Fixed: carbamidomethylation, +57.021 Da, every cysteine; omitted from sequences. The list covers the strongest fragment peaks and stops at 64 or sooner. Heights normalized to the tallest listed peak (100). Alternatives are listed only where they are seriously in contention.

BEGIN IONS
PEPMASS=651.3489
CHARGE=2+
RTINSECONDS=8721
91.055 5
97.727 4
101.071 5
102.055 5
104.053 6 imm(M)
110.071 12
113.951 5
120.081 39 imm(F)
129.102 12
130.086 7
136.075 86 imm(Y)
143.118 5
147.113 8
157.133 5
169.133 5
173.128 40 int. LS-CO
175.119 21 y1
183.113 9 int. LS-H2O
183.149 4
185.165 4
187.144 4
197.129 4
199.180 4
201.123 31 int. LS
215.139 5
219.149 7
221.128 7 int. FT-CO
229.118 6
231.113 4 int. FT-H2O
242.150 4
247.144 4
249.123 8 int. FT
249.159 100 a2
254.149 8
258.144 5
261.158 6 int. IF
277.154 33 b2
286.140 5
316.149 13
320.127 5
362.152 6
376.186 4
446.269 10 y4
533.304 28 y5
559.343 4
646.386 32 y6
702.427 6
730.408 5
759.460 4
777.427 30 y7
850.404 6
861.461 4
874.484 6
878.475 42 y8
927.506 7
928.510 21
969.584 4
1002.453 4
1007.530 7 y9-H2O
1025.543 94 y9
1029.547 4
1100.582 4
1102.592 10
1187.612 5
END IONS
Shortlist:
* YIFTMLSSLAR | 99%
PTMs: none
Theoretical neutral mass: 1300.6849 Da
Error: -1.3 ppm
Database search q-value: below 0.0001
Protein match: DNA topoisomerase 2-beta (Top2b, Q64511)
Location: 814-824
Taxon: Mus musculus
Observed mass: 1300.683 Da
Order taken from the database: Y1-I2, S8-A10

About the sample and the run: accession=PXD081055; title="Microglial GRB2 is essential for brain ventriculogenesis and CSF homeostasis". The sample was obtained from Mus musculus. Experimental condition: material: whole brain; genotype: wild type (Grb2 fl/fl control). Cleaved with trypsin. Setup: Q Exactive Plus, HCD.